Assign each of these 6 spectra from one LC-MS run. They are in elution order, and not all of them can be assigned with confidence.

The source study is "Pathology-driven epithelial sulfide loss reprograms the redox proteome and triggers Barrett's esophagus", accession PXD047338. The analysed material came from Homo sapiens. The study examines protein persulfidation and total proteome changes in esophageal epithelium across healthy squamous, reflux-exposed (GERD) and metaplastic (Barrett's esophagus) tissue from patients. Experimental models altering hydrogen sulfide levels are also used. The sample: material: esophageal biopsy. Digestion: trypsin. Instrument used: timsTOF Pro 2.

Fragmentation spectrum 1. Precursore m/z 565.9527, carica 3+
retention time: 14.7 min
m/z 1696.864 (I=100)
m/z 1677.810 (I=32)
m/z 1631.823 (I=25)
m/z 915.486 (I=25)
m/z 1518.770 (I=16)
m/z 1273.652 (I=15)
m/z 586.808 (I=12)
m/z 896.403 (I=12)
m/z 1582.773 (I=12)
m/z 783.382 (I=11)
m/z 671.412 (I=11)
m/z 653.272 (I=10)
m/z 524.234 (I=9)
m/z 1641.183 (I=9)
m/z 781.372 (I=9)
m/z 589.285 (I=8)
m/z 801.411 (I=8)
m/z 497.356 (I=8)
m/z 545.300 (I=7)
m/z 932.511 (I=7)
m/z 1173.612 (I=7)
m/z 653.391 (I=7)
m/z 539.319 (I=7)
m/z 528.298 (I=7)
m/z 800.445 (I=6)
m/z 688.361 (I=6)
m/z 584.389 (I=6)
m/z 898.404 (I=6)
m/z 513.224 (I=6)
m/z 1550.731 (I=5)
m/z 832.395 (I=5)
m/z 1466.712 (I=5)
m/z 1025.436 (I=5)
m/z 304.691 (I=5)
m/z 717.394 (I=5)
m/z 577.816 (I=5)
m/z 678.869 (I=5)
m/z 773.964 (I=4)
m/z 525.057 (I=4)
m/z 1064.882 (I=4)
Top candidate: LGGK(+28.03)LSSEDKETM(+15.99)EK
P(correct): 0.80
Annotated peaks: {"513.224": "y8^2", "524.234": "y4", "577.816": "b11-H2O^2", "586.808": "b11^2", "653.272": "y5", "653.391": "b7-H2O", "671.412": "b7", "781.372": "y6", "783.382": "y14-NH3^2", "800.445": "b8", "832.395": "y7-CH4SO", "896.403": "y7", "915.486": "b9", "1025.436": "y8", "1273.652": "b12", "1582.773": "y14"}

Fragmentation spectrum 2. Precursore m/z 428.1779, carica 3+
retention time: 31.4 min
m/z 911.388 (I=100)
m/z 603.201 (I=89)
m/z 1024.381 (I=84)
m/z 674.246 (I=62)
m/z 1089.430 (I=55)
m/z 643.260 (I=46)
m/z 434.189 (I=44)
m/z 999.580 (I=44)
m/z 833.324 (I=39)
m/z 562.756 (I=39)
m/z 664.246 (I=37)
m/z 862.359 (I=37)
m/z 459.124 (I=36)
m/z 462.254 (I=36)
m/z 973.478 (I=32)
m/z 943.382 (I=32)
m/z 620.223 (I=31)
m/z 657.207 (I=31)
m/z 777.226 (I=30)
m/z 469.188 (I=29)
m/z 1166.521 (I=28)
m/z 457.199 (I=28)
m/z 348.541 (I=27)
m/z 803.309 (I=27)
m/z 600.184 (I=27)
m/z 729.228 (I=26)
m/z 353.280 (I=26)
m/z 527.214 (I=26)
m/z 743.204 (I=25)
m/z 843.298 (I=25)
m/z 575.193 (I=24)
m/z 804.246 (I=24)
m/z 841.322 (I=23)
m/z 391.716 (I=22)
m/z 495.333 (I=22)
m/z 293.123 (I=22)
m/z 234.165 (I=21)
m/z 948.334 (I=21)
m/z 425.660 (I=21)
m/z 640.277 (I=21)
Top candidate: SAYQEAM(+15.99)DISK + an aluminium ion in place of three protons (+23.958 Da) (site open)
P(correct): 0.40
Annotated peaks: {"462.254": "y4", "603.201": "b5", "657.207": "b6-NH3", "674.246": "b6", "804.246": "b7-NH3", "833.324": "y7", "943.382": "y8-H2O"}

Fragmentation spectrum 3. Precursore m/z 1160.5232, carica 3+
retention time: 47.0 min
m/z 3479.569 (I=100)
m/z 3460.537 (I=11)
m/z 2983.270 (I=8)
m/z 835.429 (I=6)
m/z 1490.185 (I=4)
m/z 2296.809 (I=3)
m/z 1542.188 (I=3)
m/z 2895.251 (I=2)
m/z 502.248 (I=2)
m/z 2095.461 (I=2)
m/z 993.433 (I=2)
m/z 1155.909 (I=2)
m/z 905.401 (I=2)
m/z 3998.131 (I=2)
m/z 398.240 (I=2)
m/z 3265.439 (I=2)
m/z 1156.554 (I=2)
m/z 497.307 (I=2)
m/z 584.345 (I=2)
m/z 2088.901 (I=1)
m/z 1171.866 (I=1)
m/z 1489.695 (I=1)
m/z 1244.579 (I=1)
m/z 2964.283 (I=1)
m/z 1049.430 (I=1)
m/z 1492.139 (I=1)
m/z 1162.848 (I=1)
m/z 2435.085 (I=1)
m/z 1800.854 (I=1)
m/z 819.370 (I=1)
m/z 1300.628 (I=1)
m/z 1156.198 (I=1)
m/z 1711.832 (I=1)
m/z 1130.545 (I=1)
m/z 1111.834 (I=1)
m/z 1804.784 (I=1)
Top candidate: NVALVSGDTENAKGQGEQGSTGGTN(+0.98)ISSTSEPKEE
P(correct): 0.25
Runners-up: NVALVSGDTEN(+0.98)AKGQGEQGSTGGTNISSTSEPKEE - 0.20; NVALVSGDTENAKGQGEQ(+0.98)GSTGGTNISSTSEPKEE - 0.05
Positional isomers that this scan does not fully resolve.
Annotated peaks for the first candidate: {"398.240": "b4", "497.307": "b5", "502.248": "y4", "584.345": "b6", "819.370": "y7", "905.401": "y18^2", "993.433": "y9", "1489.695": "b31^2", "1490.185": "b31^2+i", "1492.139": "y30^2", "2983.270": "y30", "3479.569": "p"}

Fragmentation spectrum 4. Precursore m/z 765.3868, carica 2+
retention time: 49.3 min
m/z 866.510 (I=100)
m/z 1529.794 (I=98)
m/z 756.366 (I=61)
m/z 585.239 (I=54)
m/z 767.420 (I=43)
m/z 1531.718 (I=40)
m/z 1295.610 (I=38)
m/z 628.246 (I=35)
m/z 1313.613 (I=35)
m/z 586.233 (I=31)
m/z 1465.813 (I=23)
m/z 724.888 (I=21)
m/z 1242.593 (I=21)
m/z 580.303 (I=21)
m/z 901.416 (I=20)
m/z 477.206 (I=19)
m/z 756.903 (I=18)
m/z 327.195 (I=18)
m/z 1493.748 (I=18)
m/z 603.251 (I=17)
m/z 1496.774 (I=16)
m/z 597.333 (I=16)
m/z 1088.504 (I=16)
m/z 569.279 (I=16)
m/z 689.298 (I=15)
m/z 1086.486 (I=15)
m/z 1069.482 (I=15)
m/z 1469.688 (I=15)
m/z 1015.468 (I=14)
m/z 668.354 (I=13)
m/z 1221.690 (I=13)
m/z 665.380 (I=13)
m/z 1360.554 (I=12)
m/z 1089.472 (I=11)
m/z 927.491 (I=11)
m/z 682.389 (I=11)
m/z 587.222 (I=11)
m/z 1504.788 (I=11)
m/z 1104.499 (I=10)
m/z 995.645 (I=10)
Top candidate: unidentified

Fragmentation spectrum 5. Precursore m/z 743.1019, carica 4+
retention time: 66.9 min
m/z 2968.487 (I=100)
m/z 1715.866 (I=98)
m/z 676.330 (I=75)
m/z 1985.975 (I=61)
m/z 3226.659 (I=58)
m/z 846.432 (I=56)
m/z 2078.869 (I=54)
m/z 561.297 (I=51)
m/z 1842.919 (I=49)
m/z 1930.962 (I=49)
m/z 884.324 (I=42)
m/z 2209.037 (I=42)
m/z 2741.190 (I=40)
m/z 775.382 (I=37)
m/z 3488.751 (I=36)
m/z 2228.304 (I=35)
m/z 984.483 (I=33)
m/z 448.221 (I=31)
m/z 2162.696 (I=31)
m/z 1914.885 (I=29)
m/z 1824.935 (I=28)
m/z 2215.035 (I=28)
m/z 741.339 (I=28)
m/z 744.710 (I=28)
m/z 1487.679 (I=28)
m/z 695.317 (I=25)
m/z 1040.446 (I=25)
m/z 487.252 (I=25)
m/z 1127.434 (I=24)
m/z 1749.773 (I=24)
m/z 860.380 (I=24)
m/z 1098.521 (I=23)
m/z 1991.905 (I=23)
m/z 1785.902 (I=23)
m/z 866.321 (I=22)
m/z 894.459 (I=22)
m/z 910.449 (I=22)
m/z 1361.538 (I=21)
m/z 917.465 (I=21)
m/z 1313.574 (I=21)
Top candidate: not identified

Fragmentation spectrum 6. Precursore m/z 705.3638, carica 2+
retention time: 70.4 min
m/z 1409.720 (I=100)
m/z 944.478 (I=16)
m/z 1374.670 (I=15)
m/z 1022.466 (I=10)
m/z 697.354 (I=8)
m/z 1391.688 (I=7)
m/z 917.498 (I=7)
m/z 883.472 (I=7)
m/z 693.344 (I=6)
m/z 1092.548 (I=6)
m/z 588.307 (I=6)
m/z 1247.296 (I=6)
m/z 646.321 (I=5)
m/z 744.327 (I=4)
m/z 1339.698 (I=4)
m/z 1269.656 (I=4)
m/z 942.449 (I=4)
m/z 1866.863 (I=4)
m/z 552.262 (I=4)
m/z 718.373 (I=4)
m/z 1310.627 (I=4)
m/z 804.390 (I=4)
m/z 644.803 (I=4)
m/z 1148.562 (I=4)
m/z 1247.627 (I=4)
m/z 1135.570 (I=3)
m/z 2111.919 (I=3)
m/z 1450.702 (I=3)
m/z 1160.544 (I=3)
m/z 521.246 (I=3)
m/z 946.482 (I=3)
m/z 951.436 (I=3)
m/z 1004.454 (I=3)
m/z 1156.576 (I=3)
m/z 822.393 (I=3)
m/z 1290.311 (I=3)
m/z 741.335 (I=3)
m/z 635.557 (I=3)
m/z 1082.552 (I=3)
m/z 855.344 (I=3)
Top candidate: NKLAELEEALQK with an aluminium ion in place of three protons (+23.958 Da) (unlocalised)
P(correct): 0.40
Annotated peaks: {"741.335": "y6", "951.436": "b8", "1004.454": "b9-H2O", "1022.466": "b9", "1135.570": "b10", "1409.720": "p"}